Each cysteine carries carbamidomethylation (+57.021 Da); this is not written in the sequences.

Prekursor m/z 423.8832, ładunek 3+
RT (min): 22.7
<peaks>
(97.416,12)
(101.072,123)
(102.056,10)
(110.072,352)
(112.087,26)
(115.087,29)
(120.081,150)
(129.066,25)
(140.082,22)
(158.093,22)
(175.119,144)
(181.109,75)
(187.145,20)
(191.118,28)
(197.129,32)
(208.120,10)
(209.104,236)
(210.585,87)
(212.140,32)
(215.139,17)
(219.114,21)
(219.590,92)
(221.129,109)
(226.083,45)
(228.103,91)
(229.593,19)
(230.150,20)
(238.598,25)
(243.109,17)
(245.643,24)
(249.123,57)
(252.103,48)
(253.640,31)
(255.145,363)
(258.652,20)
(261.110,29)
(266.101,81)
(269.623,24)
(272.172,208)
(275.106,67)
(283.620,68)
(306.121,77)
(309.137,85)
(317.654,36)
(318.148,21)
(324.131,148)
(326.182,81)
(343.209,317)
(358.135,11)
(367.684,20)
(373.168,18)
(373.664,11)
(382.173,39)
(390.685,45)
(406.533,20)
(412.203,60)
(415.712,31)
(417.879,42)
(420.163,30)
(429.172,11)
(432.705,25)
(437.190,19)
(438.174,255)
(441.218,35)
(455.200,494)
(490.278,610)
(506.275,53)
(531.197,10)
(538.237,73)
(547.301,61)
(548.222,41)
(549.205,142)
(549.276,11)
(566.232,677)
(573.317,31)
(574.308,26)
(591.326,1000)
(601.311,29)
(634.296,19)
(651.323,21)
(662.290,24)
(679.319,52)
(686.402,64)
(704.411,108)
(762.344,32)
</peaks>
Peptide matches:
* HADNQLTFAPR [confident]
Molecular formula: C55H84N18O17
Calculated mass: 1268.6262 Da
Bonds covered: 9 of 10
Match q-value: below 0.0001
Precursor neutral mass: 1268.628 Da
Residues whose order the peaks leave open: H1-A2
Identified fragments: 101.072 imm. Q, 110.072 imm. H, 112.087 imm. R-NH3, 120.081 imm. F, 158.093 y1-NH3, 175.119 y1, 181.109 a2, 187.145 int(LT-CO), 191.118 int(FA-CO), 197.129 int(LT-H2O), 209.104 b2, 210.585 b4-H2O^2, 215.139 int(LT), 219.114 int(FA), 219.590 b4^2, 221.129 int(TF-CO), 243.109 int(NQ), 245.643 y4^2, 249.123 int(TF), 255.145 y2-NH3, 272.172 y2, 275.106 b5-NH3^2, 283.620 b5^2, 306.121 b3-H2O, 324.131 b3, 326.182 y3-NH3, 343.209 y3, 358.135 int(DNQ), 382.173 b7-NH3^2, 390.685 b7^2, 417.879 parent-H2O^3, 420.163 b4-H2O, 429.172 int(ADNQ), 438.174 b4, 490.278 y4, 538.237 a5, 548.222 b5-H2O, 549.205 b5-NH3, 566.232 b5, 573.317 y5-H2O, 591.326 y5, 651.323 a6, 662.290 b6-NH3, 679.319 b6, 686.402 y6-H2O, 704.411 y6

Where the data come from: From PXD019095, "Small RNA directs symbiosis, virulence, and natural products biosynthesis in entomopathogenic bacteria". This one is from Photorhabdus laumondii. Proteolytic enzyme: trypsin. Instrument: Q Exactive.